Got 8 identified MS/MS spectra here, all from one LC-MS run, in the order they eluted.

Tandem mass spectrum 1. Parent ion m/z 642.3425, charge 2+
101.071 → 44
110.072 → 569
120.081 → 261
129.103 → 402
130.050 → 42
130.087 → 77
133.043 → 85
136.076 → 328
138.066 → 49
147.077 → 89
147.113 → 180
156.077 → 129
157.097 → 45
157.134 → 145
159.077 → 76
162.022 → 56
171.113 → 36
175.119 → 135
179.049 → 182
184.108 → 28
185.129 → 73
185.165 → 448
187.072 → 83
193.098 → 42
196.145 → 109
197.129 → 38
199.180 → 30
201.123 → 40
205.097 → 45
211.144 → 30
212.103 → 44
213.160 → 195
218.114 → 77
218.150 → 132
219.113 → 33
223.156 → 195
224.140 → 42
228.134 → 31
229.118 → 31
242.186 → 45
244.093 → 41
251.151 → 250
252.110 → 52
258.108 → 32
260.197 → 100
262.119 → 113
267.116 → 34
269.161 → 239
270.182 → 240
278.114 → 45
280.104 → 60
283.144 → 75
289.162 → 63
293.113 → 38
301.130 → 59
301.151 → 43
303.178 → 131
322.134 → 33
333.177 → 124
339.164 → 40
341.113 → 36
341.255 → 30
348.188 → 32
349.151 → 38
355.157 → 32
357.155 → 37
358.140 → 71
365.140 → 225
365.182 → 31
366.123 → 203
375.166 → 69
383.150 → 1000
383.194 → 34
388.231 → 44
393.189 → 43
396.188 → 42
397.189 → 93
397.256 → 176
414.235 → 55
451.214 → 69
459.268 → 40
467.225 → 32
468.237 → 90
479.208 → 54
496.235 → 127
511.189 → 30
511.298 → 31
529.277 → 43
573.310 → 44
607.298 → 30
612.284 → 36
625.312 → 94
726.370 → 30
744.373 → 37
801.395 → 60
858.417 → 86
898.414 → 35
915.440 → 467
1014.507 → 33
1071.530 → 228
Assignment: VIGVGGGGNNAVNR, near certain, 99%
Error: -2.9 ppm
Fragment annotation: 175.119 [y1] | 289.162 [y2] | 388.231 [y3] | 459.268 [y4] | 573.310 [y5] | 744.373 [y7] | 801.395 [y8] | 858.417 [y9] | 915.440 [y10] | 1014.507 [y11] | 1071.530 [y12] | 213.160 [b2] | 270.182 [b3] | 898.414 [y10-NH3] | 185.165 [a2] | 242.186 [a3]

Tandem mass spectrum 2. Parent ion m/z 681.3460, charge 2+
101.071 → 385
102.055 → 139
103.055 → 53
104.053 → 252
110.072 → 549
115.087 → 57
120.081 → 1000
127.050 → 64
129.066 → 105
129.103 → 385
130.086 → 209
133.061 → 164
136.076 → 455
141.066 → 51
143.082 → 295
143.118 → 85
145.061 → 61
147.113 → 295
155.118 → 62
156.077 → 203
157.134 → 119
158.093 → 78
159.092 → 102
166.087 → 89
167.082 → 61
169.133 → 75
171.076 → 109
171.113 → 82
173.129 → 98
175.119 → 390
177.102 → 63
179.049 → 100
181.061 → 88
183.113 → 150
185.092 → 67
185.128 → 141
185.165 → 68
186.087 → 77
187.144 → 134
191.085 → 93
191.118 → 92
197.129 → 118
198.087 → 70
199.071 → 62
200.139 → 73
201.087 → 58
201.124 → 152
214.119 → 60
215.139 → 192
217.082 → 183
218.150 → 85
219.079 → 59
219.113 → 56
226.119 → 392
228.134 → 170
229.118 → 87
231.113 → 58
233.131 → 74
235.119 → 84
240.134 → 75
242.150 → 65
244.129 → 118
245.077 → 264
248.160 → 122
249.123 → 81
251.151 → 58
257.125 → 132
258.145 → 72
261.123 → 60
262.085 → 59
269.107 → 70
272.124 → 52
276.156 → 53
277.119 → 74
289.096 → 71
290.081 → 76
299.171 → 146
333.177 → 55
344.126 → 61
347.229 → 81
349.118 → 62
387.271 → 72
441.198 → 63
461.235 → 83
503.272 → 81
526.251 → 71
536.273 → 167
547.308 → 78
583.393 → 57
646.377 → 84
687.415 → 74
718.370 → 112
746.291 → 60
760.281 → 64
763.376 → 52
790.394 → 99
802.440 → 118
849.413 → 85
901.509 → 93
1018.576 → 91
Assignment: DELTITIDGADAK, very likely, 90%
Error: +3.9 ppm
Fragment annotation: 147.113 [y1] | 218.150 [y2] | 333.177 [y3] | 461.235 [y5] | 790.394 [y8] | 245.077 [b2] | 129.103 [y1-H2O] | 130.086 [y1-NH3] | 200.139 [y2-H2O] | 201.124 [y2-NH3] | 441.198 [b4-H2O] | 217.082 [a2] | 102.055 [immonium E]

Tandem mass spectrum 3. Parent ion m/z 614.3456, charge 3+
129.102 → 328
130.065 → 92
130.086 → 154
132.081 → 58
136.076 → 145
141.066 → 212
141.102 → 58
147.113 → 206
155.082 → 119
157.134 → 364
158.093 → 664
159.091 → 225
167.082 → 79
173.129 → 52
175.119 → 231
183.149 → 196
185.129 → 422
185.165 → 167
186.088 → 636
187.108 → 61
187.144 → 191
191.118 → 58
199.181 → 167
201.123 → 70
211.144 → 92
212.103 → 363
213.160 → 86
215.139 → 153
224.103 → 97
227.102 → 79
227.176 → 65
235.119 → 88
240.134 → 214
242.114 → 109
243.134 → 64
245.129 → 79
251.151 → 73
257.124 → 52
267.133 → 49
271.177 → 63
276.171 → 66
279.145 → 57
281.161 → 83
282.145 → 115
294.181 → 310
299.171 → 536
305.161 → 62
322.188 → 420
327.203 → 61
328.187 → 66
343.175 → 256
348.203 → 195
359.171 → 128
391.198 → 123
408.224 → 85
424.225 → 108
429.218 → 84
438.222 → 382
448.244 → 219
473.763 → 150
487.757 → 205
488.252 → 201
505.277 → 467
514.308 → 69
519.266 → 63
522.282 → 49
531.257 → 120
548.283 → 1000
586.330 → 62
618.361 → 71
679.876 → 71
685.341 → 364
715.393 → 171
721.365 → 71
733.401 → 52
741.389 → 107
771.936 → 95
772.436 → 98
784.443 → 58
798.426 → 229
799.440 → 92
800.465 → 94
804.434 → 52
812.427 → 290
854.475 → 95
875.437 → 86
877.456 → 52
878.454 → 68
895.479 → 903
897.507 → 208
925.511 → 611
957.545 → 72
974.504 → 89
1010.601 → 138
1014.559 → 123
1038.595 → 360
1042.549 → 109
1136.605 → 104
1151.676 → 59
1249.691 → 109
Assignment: NAIIATGSRPIEIPNFK, near certain, 99%
Error: -3.1 ppm
Fragment annotation: 147.113 [y1] | 294.181 [y2] | 408.224 [y3] | 505.277 [y4] | 618.361 [y5] | 957.545 [y8] | 679.876 [y12++] | 715.393 [y13++] | 771.936 [y14++] | 186.088 [b2] | 299.171 [b3] | 129.102 [y1-H2O] | 130.086 [y1-NH3] | 276.171 [y2-H2O] | 391.198 [y3-NH3] | 488.252 [y4-NH3] | 281.161 [b3-H2O] | 282.145 [b3-NH3] | 158.093 [a2] | 271.177 [a3] | 359.171 [PNF internal] | 772.436 [y14++ iso1]
Likely interfering peptide: LAFPLHPEFR, charge 2, m/z 613.84; its peaks: 175.119 [y1] | 185.129 [b2] | 322.188 [y2] | 548.283 [y4] | 685.341 [y5] | 798.426 [y6] | 895.479 [y7] | 1042.549 [y8]

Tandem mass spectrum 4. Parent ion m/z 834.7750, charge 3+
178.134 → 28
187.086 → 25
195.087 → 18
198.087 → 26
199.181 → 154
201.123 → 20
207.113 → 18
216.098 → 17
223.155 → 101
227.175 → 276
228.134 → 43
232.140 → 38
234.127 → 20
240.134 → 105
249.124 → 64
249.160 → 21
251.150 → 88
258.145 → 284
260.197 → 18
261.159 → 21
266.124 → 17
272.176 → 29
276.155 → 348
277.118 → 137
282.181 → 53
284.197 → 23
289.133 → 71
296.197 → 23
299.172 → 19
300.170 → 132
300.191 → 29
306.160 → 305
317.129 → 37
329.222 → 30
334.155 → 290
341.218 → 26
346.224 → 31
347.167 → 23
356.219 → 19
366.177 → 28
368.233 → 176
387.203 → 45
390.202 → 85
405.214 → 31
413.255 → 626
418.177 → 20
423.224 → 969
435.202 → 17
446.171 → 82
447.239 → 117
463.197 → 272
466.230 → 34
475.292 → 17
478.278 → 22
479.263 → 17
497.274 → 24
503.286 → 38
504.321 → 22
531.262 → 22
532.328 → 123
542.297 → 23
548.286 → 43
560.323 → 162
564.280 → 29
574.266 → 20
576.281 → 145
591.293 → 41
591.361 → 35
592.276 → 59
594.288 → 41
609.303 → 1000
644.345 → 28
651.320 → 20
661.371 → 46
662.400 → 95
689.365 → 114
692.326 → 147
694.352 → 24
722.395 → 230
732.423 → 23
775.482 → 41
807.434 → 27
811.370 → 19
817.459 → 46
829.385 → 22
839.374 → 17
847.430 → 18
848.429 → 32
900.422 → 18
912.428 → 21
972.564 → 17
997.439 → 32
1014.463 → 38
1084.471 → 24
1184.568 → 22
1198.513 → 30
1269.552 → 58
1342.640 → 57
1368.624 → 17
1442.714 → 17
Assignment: HILNLAIGGTAVGTGINAHPEFGDK, very likely, 90%
Error: +0.2 ppm
Fragment annotation: 466.230 [y4] | 692.326 [y6] | 829.385 [y7] | 900.422 [y8] | 1014.463 [y9] | 564.280 [y10++] | 1184.568 [y11] | 1342.640 [y13] | 251.150 [b2] | 478.278 [b4] | 591.361 [b5] | 662.400 [b6] | 775.482 [b7] | 289.133 [y5-H2O++] | 811.370 [y7-H2O] | 997.439 [y9-NH3] | 346.224 [b3-H2O] | 972.564 [b10-H2O] | 223.155 [a2]

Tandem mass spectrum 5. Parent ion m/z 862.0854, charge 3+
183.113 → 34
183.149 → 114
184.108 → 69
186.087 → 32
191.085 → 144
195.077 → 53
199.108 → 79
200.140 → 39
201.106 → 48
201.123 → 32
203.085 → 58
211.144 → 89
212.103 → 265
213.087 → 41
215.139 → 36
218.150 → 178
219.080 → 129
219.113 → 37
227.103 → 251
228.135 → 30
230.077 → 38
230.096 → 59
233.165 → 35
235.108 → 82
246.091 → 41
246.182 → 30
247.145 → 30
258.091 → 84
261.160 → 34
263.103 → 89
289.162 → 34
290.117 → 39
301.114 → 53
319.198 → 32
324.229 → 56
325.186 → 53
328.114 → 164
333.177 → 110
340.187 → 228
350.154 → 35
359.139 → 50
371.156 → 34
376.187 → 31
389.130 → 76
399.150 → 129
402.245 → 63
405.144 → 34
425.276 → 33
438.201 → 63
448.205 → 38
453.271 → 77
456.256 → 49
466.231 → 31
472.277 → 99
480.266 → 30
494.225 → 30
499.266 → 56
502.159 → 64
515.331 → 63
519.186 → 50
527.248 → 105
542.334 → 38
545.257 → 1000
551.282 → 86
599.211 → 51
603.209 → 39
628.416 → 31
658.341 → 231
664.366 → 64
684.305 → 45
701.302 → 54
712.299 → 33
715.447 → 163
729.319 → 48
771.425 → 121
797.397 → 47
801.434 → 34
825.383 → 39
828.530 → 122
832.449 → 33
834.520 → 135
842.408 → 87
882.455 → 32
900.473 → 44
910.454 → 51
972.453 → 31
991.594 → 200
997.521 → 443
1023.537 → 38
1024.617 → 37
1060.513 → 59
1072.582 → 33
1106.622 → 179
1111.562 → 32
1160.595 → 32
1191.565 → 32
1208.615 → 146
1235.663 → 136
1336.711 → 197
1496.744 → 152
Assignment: SMADNPIIFAMANPNPEIIPDDAK, near certain, 99%
Error: -0.2 ppm
Fragment annotation: 218.150 [y2] | 333.177 [y3] | 448.205 [y4] | 545.257 [y5] | 658.341 [y6] | 771.425 [y7] | 900.473 [y8] | 997.521 [y9] | 499.266 [y9++] | 1111.562 [y10] | 1208.615 [y11] | 219.080 [b2] | 290.117 [b3] | 405.144 [b4] | 519.186 [b5] | 729.319 [b7] | 842.408 [b8] | 1060.513 [b10] | 1191.565 [b11] | 200.140 [y2-H2O] | 201.123 [y2-NH3] | 527.248 [y5-H2O] | 882.455 [y8-H2O] | 502.159 [b5-NH3] | 599.211 [b6-NH3] | 712.299 [b7-NH3] | 825.383 [b8-NH3] | 972.453 [b9-NH3] | 191.085 [a2] | 301.114 [ADN internal] | 324.229 [PII internal] | 325.186 [NPI internal] | 328.114 [PDD internal] | 340.187 [PEI internal] | 350.154 [FAM internal] | 399.150 [PDDA internal] | 438.201 [PNPE internal] | 453.271 [PEII internal] | 542.334 [PIIFA internal] | 551.282 [PNPEI internal] | 664.366 [PNPEII internal]
Likely interfering peptide: MPC(cam)TEDYLSLILNR, charge 2, m/z 862.92; its peaks: 289.162 [y2] | 389.130 [b3] | 402.245 [y3] | 515.331 [y4] | 628.416 [y5] | 715.447 [y6] | 828.530 [y7] | 991.594 [y8] | 1106.622 [y9] | 1235.663 [y10] | 1336.711 [y11] | 1496.744 [y12]

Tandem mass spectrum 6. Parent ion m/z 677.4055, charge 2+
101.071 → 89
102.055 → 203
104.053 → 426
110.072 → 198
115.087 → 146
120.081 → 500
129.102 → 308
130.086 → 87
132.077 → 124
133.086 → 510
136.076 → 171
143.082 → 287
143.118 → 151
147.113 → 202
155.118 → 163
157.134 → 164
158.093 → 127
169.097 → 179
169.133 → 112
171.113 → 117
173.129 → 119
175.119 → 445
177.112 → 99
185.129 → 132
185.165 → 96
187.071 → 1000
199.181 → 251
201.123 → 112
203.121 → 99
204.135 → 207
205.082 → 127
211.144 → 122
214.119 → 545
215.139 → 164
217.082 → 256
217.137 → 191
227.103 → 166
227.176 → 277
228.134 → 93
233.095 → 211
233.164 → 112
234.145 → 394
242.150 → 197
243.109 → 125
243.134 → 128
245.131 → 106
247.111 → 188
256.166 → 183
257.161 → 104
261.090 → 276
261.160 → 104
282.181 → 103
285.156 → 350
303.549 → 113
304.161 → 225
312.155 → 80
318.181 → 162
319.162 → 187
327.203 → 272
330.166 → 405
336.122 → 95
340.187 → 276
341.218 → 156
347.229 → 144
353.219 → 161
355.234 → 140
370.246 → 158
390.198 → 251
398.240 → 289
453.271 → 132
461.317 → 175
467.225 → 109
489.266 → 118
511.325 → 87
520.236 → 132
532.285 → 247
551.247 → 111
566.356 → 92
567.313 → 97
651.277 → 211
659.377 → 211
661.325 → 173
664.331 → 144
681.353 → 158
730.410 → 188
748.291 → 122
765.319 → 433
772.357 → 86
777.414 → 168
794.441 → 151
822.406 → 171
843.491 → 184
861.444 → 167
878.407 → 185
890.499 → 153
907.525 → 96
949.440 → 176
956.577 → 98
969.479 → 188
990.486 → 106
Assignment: AAAALILAGLVADGK, near certain, 99%
Error: -4.7 ppm
Fragment annotation: 147.113 [y1] | 204.135 [y2] | 319.162 [y3] | 390.198 [y4] | 489.266 [y5] | 659.377 [y7] | 730.410 [y8] | 843.491 [y9] | 956.577 [y10] | 143.082 [b2] | 214.119 [b3] | 285.156 [b4] | 398.240 [b5] | 511.325 [b6] | 129.102 [y1-H2O] | 130.086 [y1-NH3] | 115.087 [a2] | 257.161 [a4] | 370.246 [a5]
Likely interfering peptide: NQITHIDFLAINMSEER, charge 3, m/z 677.67; its peaks: 175.119 [y1] | 243.109 [b2] | 304.161 [y2] | 520.236 [y4] | 651.277 [y5] | 765.319 [y6] | 822.406 [b7] | 878.407 [y7] | 949.440 [y8] | 969.479 [b8]

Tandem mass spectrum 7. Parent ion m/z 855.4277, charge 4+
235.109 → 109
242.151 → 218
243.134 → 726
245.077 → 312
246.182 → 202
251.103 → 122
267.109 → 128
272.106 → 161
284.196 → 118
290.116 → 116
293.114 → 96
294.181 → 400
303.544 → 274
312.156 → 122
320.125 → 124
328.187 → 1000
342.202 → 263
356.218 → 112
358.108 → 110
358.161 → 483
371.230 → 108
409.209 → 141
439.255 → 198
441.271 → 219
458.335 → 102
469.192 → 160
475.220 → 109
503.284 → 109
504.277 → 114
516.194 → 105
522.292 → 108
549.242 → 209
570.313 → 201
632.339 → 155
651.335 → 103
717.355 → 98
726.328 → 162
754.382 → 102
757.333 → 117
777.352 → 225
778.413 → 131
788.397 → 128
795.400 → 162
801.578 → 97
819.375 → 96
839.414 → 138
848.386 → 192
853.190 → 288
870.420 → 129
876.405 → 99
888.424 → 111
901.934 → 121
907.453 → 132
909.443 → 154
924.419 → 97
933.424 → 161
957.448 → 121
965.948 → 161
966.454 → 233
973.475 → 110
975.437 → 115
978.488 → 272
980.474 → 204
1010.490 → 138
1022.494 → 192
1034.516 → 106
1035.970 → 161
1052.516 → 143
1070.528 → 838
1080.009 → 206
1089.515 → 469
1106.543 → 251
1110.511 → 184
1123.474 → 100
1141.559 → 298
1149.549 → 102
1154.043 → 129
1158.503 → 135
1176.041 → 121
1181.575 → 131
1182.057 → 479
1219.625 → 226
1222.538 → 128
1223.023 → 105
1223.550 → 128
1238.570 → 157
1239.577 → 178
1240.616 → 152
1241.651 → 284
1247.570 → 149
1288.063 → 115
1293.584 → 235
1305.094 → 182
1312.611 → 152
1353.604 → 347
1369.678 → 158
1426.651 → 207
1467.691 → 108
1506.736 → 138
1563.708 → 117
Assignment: ATDATIDSLLPLLDDGDILIDGGNTNYQDTIR, very likely, 90%
Error: +0.9 ppm
Fragment annotation: 504.277 [y4] | 632.339 [y5] | 795.400 [y6] | 909.443 [y7] | 1010.490 [y8] | 1238.570 [y11] | 1353.604 [y12] | 888.424 [b9] | 757.333 [b8-H2O] | 870.420 [b9-H2O] | 1239.577 [y11 iso1]

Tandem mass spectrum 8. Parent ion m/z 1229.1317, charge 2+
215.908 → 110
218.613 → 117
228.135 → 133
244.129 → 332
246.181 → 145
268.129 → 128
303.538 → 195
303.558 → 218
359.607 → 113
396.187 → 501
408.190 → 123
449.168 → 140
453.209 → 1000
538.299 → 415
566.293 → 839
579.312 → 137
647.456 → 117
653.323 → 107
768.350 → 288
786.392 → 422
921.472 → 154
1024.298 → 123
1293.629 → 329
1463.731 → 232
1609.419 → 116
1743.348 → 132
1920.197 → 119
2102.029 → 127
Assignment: (pyro)-QGVQGISDLIAVSGEVNLDFADVK, very likely, 90%
Error: +2.2 ppm
Fragment annotation: 246.181 [y2] | 579.312 [y5] | 921.472 [y8] | 1293.629 [y12] | 1463.731 [y14] | 268.129 [b3] | 396.187 [b4] | 453.209 [b5] | 566.293 [b6] | 653.323 [b7] | 768.350 [b8] | 538.299 [a6] | 228.135 [VQ internal] | 244.129 [VSG internal] | 449.168 [DFAD internal]

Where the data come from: Organism: Staphylococcus aureus. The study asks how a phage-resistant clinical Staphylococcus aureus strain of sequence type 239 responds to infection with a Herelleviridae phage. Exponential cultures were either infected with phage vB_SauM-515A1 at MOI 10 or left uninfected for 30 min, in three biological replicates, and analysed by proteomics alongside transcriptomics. enzyme=trypsin. Acquisition was done on Q Exactive HF.